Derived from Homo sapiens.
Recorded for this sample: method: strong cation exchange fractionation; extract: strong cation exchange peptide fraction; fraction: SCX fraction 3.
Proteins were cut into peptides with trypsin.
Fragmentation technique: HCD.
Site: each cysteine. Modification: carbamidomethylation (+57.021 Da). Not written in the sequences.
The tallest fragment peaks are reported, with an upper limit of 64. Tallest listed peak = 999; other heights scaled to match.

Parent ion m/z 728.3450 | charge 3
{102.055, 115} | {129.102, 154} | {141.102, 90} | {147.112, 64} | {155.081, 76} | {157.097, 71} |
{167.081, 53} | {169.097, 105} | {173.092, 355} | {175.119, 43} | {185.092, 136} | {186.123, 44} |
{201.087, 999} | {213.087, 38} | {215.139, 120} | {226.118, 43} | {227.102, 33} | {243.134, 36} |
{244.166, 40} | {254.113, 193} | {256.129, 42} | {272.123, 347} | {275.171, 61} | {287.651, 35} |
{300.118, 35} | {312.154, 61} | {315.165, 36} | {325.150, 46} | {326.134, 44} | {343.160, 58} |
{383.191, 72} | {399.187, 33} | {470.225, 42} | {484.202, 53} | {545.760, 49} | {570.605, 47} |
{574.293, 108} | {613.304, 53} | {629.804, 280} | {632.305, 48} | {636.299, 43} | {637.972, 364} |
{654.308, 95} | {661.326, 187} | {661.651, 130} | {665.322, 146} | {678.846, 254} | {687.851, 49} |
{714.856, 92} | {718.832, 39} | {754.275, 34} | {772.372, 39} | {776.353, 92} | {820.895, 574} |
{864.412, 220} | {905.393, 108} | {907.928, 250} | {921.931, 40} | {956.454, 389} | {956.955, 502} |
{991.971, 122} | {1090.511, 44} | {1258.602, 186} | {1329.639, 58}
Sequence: AEAPSSPDVAPAGKEDSPSASGR (0.99)
PTMs: none
Chemical formula: C89H143N27O37
Calculated mass: 2182.0138 Da
Share of listed intensity explained: 83%
Backbone bonds with an ion: 15 of 22
Organism: Homo sapiens
Precursor neutral mass: 2182.013 Da
Fragment matches:
{102.055, 115} (immonium E) | {129.102, 154} (?) | {141.102, 90} (internal-AP-CO) | {147.112, 64} (?) | {155.081, 76} (?) | {157.097, 71} (internal-PS-CO) |
{167.081, 53} (internal-PS-H2O) | {169.097, 105} (internal-AP) | {173.092, 355} (a2) | {175.119, 43} (y1) | {185.092, 136} (internal-PS) | {186.123, 44} (internal-GK) |
{201.087, 999} (b2) | {213.087, 38} (internal-PD) | {215.139, 120} (?) | {226.118, 43} (internal-PAG) | {227.102, 33} (?) | {243.134, 36} (?) |
{244.166, 40} (?) | {254.113, 193} (b3-H2O) | {256.129, 42} (internal-APS) | {272.123, 347} (b3) | {275.171, 61} (?) | {287.651, 35} (y6²⁺) |
{300.118, 35} (internal-SPD) | {312.154, 61} (internal-PDV) | {315.165, 36} (internal-GKE) | {325.150, 46} (?) | {326.134, 44} (?) | {343.160, 58} (internal-APSS) |
{383.191, 72} (internal-PDVA) | {399.187, 33} (internal-SPDV) | {470.225, 42} (?) | {484.202, 53} (internal-PSSPD) | {545.760, 49} (y11²⁺) | {570.605, 47} (?) |
{574.293, 108} (y6) | {613.304, 53} (?) | {629.804, 280} (y13²⁺) | {632.305, 48} (?) | {636.299, 43} (?) | {637.972, 364} (y20³⁺) |
{654.308, 95} (?) | {661.326, 187} (y7) | {661.651, 130} (y21³⁺) | {665.322, 146} (y14²⁺) | {678.846, 254} (?) | {687.851, 49} (?) |
{714.856, 92} (y15²⁺) | {718.832, 39} (?) | {754.275, 34} (?) | {772.372, 39} (y16²⁺) | {776.353, 92} (y8) | {820.895, 574} (y17²⁺) |
{864.412, 220} (y18²⁺) | {905.393, 108} (y9) | {907.928, 250} (y19²⁺) | {921.931, 40} (?) | {956.454, 389} (y20²⁺) | {956.955, 502} (y20²⁺ M+1) |
{991.971, 122} (y21²⁺) | {1090.511, 44} (y11) | {1258.602, 186} (y13) | {1329.639, 58} (y14)